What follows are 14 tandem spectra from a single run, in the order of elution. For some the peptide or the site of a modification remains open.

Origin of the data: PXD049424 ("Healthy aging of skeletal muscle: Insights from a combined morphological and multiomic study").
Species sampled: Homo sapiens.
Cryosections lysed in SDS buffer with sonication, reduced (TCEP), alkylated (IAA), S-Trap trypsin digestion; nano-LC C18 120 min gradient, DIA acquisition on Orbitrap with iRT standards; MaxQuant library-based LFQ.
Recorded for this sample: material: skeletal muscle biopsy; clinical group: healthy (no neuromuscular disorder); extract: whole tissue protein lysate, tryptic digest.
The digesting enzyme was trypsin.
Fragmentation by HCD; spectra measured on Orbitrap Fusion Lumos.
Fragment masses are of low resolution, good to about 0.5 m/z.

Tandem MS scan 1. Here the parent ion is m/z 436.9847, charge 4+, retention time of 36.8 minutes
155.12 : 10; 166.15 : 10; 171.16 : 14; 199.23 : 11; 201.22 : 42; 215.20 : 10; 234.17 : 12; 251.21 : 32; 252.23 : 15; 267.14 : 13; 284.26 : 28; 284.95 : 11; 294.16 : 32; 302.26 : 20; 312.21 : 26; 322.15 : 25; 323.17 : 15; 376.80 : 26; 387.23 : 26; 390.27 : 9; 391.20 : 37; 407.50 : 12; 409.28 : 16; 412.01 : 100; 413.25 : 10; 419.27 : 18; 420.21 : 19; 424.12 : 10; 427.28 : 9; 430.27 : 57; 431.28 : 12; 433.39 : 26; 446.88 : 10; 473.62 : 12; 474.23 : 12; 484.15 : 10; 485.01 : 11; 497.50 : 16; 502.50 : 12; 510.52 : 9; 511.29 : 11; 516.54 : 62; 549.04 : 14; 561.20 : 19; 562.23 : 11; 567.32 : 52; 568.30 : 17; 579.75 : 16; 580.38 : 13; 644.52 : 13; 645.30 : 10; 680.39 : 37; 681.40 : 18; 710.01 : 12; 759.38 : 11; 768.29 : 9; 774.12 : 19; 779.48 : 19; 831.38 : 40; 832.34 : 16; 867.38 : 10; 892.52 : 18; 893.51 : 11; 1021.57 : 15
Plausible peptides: {"TPGAMEHELVLHQLR(+14.02)": "90%"}
Annotation: 516.54 y13+++, 430.27 y3, 567.32 y4, 680.39 y5, 294.16 b6++, 284.26 y4++ or y2-H2O, 302.26 y2, 774.12 y13++, 779.48 y6, 892.52 y7, 681.40 y5 13C, 568.30 y4 13C, 579.75 y9++, 1021.57 y8, 171.16 y1-H2O or a2, 644.52 y10++, 710.01 y11++, 431.28 y3 13C, 511.29 y8++, 893.51 y7 13C, 199.23 b2, 446.88 y7++, 427.28 b8++, 390.27 y6++

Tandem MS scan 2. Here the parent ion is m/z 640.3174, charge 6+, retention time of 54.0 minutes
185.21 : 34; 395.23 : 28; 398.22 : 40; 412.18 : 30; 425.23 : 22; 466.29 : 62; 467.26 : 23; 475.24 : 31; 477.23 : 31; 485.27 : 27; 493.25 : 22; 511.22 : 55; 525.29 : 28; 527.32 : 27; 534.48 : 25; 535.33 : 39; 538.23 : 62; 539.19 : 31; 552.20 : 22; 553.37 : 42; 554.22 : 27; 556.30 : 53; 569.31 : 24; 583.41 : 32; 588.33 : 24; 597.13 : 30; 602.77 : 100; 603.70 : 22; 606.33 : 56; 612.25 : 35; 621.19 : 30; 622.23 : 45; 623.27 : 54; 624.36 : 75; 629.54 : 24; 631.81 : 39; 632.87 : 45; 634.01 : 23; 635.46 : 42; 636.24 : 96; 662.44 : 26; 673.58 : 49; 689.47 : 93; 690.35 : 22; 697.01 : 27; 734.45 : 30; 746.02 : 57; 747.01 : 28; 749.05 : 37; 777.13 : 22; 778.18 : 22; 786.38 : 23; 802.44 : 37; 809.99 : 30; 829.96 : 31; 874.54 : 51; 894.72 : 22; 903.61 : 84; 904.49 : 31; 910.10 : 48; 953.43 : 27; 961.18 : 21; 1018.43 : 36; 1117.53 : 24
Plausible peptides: {"NNIDKLEGDHQLIQEALVFDNKHTN(+0.98)YTMEHIR": "35%", "NNIDKLEGDHQLIQEALVFDN(+0.98)KHTNYTMEHIR": "25%", "NNIDKLEGDHQLIQEALVFDNKHTNYTMEHIR picked at isotope +1": "20%", "none of these": "20%"}
Annotation (top candidate): 689.47 b12++, 746.02 b13++, 874.54 b15++, 910.10 b16++, 632.87 b11++, 809.99 b14++, 953.43 y15++, 786.38 y6, 425.23 y3

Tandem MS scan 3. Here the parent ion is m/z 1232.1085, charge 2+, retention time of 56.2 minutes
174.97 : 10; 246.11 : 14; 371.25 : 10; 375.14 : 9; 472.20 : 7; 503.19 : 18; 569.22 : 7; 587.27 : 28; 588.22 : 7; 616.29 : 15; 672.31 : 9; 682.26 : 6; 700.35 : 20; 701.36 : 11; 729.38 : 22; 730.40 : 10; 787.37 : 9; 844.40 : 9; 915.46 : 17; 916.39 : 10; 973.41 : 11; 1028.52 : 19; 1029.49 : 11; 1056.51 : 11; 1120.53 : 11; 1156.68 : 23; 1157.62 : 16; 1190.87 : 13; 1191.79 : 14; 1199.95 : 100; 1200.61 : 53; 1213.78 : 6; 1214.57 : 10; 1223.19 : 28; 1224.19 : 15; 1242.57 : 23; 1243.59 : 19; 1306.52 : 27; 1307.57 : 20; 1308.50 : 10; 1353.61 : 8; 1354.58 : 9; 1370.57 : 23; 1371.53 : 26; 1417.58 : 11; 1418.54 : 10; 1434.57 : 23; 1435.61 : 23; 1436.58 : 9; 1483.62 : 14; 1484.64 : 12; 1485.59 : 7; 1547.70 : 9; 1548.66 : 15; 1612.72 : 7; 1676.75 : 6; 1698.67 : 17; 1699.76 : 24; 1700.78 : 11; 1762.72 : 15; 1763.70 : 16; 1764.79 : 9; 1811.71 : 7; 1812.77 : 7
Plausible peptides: {"KLETDISQIQGEM(+15.99)EDIIQEAR picked at isotope +1": "65%", "KLETDISQIQ(+0.98)GEM(+15.99)EDIIQEAR": "15%", "none of these": "20%"}
The extra dalton could be deamidation or an isotope peak.
Annotation (top candidate): 587.27 b5, 1306.52 y11, 1156.68 b10, 1434.57 y12, 1435.61 y12 13C, 729.38 y6, 1307.57 y11 13C, 700.35 b6, 1028.52 b9, 503.19 y4, 915.46 b8, 1157.62 b10 13C, 1763.70 y15 13C, 616.29 y5, 1762.72 y15, 246.11 y2, 1029.49 b9 13C, 1417.58 y12-NH3, 701.36 b6 13C, 1120.53 y9, 973.41 y8, 730.40 y6 13C, 371.25 b3, 916.39 b8 13C, 174.97 y1, 1418.54 y12-NH3 13C, 1547.70 y13, 787.37 b7, 375.14 y3, 672.31 a6, 844.40 y7, 472.20 b4, 569.22 b5-H2O, 588.22 b5 13C, 682.26 b6-H2O, 1213.78 b11

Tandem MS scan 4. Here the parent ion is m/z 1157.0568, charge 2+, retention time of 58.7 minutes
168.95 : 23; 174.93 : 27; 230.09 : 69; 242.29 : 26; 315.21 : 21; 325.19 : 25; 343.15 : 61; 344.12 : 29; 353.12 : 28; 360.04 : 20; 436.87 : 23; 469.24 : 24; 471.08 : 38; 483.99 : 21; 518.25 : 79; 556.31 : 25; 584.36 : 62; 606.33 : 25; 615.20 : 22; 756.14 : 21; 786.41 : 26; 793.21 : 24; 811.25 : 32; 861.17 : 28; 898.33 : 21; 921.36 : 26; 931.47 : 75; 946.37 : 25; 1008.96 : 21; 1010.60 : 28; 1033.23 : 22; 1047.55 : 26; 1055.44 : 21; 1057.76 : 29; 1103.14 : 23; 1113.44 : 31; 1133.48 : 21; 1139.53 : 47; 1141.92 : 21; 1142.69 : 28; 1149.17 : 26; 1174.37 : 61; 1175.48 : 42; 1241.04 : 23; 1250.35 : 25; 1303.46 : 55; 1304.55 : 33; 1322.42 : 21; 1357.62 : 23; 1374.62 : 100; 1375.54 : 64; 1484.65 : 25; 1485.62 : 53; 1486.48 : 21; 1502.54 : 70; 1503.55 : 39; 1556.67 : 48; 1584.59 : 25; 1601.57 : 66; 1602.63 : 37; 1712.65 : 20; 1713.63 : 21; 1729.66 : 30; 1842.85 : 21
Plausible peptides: {"NDLQLQVQAEQDNLADAE(+14.02)ER": "45%", "NDLQLQVQAEQDNLADAEE(+14.02)R": "45%", "none of these": "10%"}
Same sequence; the site is what is uncertain.
Annotation (top candidate): 1374.62 y12, 518.25 y4, 931.47 y8, 1502.54 y13, 230.09 b2, 1601.57 y14, 1375.54 y12 13C, 584.36 b5, 1174.37 y10, 343.15 b3, 1303.46 y11, 1139.53 b10, 1175.48 y10 13C, 1503.55 y13 13C, 471.08 b4, 1602.63 y14 13C, 1304.55 y11 13C, 811.25 b7, 1729.66 y15, 1010.60 b9, 174.93 y1, 921.36 b8-H2O, 1484.65 y13-H2O, 556.31 a5, 1584.59 y14-NH3, 325.19 b3-H2O, 793.21 b7-H2O, 615.20 y5-H2O, 315.21 a3, 1713.63 y15-NH3 13C, 1842.85 y16, 1712.65 y15-NH3

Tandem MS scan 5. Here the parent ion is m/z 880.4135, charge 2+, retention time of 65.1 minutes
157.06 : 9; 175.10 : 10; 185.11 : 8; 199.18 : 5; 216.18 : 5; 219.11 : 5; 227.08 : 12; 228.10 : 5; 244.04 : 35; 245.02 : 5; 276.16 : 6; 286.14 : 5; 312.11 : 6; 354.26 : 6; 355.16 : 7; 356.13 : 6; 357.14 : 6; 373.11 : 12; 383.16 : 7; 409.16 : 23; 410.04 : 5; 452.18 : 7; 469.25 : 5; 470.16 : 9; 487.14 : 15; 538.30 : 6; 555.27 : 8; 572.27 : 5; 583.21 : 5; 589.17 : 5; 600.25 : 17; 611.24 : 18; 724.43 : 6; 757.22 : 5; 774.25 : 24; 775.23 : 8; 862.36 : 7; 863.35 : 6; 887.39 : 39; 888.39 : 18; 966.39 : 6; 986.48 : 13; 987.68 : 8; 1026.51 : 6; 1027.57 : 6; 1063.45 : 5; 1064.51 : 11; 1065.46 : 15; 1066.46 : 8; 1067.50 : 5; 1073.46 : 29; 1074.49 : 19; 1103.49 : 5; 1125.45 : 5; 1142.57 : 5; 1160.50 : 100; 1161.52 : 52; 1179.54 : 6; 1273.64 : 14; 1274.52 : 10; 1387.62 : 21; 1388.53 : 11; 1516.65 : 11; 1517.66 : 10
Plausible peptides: {"NQ(+0.98)ENISSVLYSDSFR": "70%", "N(+0.98)QENISSVLYSDSFR": "30%"}
Same sequence; the site is what is uncertain.
Annotation (top candidate): 1160.50 y10, 1161.52 y10 13C, 887.39 y7, 244.04 b2, 1073.46 y9, 774.25 b7 or y6, 409.16 y3, 1387.62 y12, 1074.49 y9 13C, 611.24 y5, 888.39 y7 13C, 600.25 b5, 487.14 b4, 1273.64 y11, 986.48 y8 or b9, 373.11 b3, 227.08 b2-NH3, 1388.53 y12 13C, 1516.65 y13, 1274.52 y11 13C, 175.10 y1, 1517.66 y13 13C, 470.16 b4-NH3, 157.06 y1-H2O, 355.16 b3-H2O, 410.04 y3 13C, 469.25 b4-H2O, 1142.57 y10-H2O, 216.18 a2, 572.27 a5, 583.21 b5-NH3

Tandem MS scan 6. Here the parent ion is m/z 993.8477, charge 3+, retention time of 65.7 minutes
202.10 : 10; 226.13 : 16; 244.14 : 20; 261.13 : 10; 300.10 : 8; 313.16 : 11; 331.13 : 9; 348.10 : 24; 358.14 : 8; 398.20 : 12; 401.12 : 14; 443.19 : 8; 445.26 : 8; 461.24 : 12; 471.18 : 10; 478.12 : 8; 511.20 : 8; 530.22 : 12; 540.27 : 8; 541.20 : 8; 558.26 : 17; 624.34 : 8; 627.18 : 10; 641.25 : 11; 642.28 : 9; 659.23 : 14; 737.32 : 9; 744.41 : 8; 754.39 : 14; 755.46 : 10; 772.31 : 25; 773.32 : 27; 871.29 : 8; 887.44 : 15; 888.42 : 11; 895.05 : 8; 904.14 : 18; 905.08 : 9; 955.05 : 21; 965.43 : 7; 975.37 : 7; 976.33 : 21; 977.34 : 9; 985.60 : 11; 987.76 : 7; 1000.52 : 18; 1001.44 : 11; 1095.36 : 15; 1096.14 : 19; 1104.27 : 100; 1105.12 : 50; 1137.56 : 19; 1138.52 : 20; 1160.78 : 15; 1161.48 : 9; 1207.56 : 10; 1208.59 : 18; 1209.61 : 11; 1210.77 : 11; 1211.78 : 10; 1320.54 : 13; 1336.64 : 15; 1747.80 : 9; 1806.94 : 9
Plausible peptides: {"DKSNITIPSDTPEMLQAHINALQISNK picked at isotope +1": "90%"}
Annotation: 1104.27 y20++, 773.32 y7, 772.31 b7, 348.10 y3, 244.14 b2, 1137.56 y10, 1000.52 y9, 1208.59 y11, 904.14 y16++, 558.26 b5, 226.13 b2-H2O, 887.44 y8, 1336.64 y12, 1160.78 y21++, 754.39 b7-H2O, 659.23 b6, 461.24 y4, 530.22 a5, 313.16 b3-H2O, 1001.44 y9 13C, 1209.61 y11 13C, 888.42 y8 13C, 641.25 b6-H2O, 261.13 y2, 331.13 b3, 1806.94 y16, 540.27 b5-H2O, 445.26 b4, 895.05 y16-H2O++, 443.19 y4-H2O, 987.76 prec-H2O+++

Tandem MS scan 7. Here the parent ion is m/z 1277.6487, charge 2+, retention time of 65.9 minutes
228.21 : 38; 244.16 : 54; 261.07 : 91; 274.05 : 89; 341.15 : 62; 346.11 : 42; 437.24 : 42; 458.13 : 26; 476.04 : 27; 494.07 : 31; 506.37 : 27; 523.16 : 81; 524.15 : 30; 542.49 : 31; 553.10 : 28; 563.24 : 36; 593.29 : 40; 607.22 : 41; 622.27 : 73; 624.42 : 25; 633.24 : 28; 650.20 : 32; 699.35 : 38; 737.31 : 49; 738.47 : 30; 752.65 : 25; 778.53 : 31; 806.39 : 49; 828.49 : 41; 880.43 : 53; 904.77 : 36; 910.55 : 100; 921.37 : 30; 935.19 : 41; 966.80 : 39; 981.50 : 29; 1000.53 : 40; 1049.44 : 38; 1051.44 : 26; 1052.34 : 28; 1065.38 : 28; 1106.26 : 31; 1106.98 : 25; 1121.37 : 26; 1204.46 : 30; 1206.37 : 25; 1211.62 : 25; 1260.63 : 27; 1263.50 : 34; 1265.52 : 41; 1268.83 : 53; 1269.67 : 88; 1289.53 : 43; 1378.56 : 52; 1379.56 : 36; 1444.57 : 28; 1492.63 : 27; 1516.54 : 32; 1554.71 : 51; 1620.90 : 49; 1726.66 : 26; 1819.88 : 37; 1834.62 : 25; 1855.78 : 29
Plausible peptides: {"NN(+0.98)IDKLEGDHQLIQEALVFDNK": "55%", "N(+0.98)NIDKLEGDHQLIQEALVFDNK": "40%"}
Same sequence; the site is what is uncertain.
Annotation (top candidate): 910.55 b16++, 261.07 y2, 523.16 y4, 622.27 y5, 1268.83 prec-H2O++, 1378.56 b12, 1554.71 y13, 806.39 y7, 1289.53 y11, 1265.52 b11, 1000.53 b9, 1049.44 y18++, 699.35 b6, 1819.88 b16, 1379.56 b12 13C, 1204.46 b21++, 524.15 y4 13C, 1855.78 y16, 633.24 b11++, 1726.66 y15, 458.13 b4, 1211.62 y21-H2O++, 1106.98 y19++

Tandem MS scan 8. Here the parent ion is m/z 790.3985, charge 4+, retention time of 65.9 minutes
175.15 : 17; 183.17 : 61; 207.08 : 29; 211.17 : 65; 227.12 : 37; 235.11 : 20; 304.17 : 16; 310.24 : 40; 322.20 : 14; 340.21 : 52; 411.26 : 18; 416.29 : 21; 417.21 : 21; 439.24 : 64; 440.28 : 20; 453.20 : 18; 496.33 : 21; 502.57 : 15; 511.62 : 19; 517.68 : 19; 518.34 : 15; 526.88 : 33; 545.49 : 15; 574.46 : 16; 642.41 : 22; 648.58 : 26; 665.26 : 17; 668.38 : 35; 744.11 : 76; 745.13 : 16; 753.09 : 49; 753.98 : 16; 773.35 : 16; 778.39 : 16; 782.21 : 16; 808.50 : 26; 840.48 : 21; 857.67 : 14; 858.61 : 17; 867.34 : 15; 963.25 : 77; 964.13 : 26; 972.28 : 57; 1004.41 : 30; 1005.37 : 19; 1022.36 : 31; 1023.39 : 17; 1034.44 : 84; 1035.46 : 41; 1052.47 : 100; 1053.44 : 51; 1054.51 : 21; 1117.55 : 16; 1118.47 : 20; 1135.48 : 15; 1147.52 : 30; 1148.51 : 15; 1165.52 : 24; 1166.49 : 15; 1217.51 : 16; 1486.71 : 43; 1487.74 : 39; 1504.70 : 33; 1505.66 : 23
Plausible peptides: no reliable match

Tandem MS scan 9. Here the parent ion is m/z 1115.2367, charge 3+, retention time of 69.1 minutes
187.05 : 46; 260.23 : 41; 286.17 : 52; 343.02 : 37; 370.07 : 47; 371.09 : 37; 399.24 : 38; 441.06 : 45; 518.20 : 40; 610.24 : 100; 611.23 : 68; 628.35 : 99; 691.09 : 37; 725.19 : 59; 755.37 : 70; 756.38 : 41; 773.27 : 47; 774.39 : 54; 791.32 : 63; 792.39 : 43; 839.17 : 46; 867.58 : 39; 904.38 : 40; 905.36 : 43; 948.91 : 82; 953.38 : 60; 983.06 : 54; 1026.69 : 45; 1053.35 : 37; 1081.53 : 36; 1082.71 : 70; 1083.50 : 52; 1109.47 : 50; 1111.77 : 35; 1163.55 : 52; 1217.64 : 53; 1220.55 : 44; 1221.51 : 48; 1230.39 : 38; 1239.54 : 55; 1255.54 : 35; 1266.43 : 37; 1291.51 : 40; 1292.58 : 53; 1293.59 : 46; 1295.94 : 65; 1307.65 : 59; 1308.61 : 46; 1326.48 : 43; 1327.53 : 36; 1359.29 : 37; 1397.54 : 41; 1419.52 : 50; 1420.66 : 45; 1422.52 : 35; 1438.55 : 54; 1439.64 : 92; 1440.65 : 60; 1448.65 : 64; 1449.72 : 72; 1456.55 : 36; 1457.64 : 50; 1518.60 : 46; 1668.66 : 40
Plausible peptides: {"SVVLMSHLGRPDGVPMPDKY(+79.97)SLEPVAVELK": "65%", "SVVLMSHLGRPDGVPMPDKYS(+79.97)LEPVAVELK": "20%"}
Same sequence; the site is what is uncertain.
Annotation (top candidate): 948.91 y16++, 1449.72 b14 13C, 755.37 y7, 1295.94 y23++, 1448.65 b14, 1239.54 y22++, 1292.58 b12, 286.17 b3, 1109.47 prec-H2O+++, 773.27 b15++, 839.17 b16++, 1293.59 b12 13C, 187.05 b2, 1026.69 y18++, 260.23 y2, 756.38 y7 13C, 867.58 b8, 399.24 b4, 1053.35 y28+++

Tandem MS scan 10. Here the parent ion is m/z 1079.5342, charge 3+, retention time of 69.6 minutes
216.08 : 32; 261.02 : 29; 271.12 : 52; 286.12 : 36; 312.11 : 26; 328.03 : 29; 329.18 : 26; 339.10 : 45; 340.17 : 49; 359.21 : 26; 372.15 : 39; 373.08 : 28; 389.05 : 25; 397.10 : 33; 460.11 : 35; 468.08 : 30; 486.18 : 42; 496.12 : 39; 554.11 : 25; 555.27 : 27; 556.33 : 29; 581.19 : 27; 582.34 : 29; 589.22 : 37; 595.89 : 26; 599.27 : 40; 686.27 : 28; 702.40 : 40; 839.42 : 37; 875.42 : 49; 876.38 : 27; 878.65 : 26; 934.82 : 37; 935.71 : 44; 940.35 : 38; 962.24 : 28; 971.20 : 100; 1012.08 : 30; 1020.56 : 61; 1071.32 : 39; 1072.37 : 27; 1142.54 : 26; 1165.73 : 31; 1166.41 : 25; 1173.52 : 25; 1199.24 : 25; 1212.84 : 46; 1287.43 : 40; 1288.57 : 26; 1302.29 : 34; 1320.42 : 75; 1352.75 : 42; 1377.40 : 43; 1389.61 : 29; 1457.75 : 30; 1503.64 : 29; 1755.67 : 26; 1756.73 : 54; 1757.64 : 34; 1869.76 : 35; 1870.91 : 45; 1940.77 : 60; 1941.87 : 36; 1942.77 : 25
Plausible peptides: {"AAQSQLSQGDLVVAID(-18.01)GVNTDTMTHLEAQNK": "35%", "AAQSQLSQGDLVVAIDGVNT(-18.01)DTMTHLEAQNK": "25%", "AAQSQLSQGDLVVAIDGVNTD(-18.01)TMTHLEAQNK": "15%", "AAQSQLSQGDLVVAIDGVNTDT(-18.01)MTHLEAQNK": "10%", "none of these": "15%"}
Same sequence; the site is what is uncertain.
Annotation (top candidate): 271.12 b3, 486.18 b5, 702.40 y6, 599.27 b6, 1287.43 y11, 372.15 y3-NH3, 1071.32 y9, 940.35 y8, 934.82 y17++, 839.42 y7, 589.22 y5, 460.11 y4, 468.08 b5-H2O, 261.02 y2, 1389.61 b27++, 582.34 b6-NH3, 686.27 b7, 1072.37 y9 13C, 581.19 b6-H2O, 878.65 y16++, 1755.67 y16, 1288.57 y11 13C, 389.05 y3

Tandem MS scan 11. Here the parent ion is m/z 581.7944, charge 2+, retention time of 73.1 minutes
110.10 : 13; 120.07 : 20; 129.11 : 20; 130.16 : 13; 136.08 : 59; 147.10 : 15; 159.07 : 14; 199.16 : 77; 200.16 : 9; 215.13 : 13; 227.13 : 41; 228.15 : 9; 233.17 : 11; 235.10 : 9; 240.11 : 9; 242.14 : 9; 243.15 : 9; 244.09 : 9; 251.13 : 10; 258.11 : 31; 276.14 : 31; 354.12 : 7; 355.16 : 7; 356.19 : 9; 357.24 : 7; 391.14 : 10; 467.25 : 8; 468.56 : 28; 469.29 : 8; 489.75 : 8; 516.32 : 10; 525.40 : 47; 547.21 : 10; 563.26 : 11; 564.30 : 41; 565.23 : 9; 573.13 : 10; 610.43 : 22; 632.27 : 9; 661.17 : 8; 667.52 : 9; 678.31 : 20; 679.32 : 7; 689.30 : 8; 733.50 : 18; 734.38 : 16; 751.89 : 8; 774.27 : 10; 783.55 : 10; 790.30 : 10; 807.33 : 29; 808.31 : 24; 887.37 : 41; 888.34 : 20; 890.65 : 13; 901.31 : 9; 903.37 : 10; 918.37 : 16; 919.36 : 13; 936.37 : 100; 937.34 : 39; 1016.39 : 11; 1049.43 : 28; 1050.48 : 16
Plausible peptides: {"LLEEMRDEK": "99%"}
Annotation: 936.37 y7, 199.16 a2, 525.40 y8++, 227.13 b2, 887.37 b7, 937.34 y7 13C, 258.11 y2-H2O, 276.14 y2, 807.33 y6, 1049.43 y8, 129.11 y1-H2O, 888.34 b7 13C, 678.31 y5, 918.37 y7-H2O, 1050.48 y8 13C, 147.10 y1, 1016.39 b8, 547.21 y4, 790.30 y6-NH3, 391.14 y3, 356.19 b3, 467.25 b4-H2O, 679.32 y5 13C

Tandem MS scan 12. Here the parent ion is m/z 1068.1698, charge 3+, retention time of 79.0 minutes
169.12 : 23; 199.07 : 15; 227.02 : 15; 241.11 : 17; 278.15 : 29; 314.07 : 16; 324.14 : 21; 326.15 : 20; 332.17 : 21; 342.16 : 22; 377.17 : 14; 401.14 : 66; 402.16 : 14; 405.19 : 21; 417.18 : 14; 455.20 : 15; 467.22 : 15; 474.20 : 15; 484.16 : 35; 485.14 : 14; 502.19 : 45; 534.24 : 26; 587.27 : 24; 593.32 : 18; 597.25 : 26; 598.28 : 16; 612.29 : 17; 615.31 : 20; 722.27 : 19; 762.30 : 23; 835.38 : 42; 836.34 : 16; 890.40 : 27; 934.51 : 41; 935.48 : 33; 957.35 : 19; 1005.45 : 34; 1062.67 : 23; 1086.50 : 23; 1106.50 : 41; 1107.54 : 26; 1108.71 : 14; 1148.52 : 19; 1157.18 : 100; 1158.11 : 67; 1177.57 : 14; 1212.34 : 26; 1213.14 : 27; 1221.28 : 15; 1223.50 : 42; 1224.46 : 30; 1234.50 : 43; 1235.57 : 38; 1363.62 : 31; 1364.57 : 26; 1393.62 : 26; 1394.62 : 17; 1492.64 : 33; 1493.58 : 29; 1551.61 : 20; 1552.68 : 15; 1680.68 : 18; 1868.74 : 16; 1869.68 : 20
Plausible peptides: {"C(+57.02)PE(+14.02)TLFQPSFIGMESAGIHETTYNSIMK": "90%"}
Annotation: 1157.18 y21++, 401.14 b3, 502.19 b4, 1223.50 y10, 484.16 b4-H2O, 1224.46 y10 13C, 278.15 y2, 890.40 b7, 597.25 b5-H2O, 1393.62 y12, 587.27 a5, 1086.50 y9, 762.30 b6, 1869.68 y17 13C, 615.31 b5, 1551.61 y14, 957.35 y8, 1148.52 y21-NH3++ or y21-H2O++, 1680.68 y15, 1394.62 y12 13C, 612.29 y10++, 1868.74 y17, 1221.28 y22++, 1552.68 y14 13C, 474.20 a4, 485.14 b4-H2O 13C, 402.16 b3 13C

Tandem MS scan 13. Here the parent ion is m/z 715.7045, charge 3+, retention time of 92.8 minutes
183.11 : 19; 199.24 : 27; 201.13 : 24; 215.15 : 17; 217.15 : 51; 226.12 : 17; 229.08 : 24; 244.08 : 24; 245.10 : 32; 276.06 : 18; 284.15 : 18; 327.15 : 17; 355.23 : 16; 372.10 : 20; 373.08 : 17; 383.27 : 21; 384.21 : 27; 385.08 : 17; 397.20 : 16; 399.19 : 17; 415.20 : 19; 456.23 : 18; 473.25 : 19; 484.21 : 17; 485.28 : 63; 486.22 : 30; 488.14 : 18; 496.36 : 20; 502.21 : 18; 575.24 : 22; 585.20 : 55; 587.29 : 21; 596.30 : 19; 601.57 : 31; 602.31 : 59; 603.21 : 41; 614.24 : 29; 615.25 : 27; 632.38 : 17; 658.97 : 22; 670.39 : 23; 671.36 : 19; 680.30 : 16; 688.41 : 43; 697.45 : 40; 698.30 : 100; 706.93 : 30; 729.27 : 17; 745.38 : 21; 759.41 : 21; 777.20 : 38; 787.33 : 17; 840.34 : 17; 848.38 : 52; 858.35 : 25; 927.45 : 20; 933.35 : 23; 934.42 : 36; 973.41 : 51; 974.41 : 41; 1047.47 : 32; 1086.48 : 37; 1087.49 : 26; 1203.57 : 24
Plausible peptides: {"MITSAAGIISLLDEDEPQLK picked at isotope +1": "65%", "none of these": "35%"}
Annotation: 485.28 y4, 973.41 y8, 217.15 a2, 1086.48 y9, 245.10 b2, 614.24 y5 or b7-H2O, 1087.49 y9 13C, 858.35 y7, 575.24 b6, 745.38 b8, 927.45 b10-H2O, 596.30 y5-H2O, 473.25 b10++, 415.20 b4-H2O, 632.38 b7, 840.34 y7-H2O or b9-H2O, 729.27 y6

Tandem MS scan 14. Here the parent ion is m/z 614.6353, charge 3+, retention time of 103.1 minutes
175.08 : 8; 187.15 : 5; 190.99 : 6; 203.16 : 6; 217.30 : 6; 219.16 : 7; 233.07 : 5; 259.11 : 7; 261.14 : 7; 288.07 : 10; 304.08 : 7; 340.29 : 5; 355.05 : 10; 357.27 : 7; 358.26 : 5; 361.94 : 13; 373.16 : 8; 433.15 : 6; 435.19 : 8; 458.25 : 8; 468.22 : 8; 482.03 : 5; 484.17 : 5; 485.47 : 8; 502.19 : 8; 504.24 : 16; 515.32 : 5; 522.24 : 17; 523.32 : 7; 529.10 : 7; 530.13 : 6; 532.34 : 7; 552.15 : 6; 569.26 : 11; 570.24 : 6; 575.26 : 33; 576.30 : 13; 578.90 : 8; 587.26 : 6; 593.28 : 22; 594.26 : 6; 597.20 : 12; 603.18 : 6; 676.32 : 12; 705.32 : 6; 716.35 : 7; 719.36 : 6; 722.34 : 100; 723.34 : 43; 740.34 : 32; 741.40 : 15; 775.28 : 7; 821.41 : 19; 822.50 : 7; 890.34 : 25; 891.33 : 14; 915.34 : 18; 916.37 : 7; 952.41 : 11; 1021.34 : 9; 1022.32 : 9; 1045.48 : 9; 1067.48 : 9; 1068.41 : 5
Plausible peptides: {"FGVEQDVD(-18.01)MVFASFIR": "20%", "FGVEQDVDMVFAS(-18.01)FIR": "10%", "none of these": "70%"}
Same sequence; the site is what is uncertain.
Annotation (top candidate): 722.34 y6-H2O, 723.34 y6-H2O 13C, 740.34 y6, 593.28 y5, 821.41 y7-H2O, 522.24 y4, 504.24 y4-H2O, 741.40 y6 13C, 676.32 b6, 952.41 y8-H2O, 288.07 y2, 1067.48 y9, 175.08 y1, 435.19 y3, 502.19 b9++, 304.08 b3, 523.32 y4 13C, 775.28 b7, 822.50 y7-H2O 13C, 705.32 y12++, 594.26 y5 13C, 433.15 b4, 1068.41 y9 13C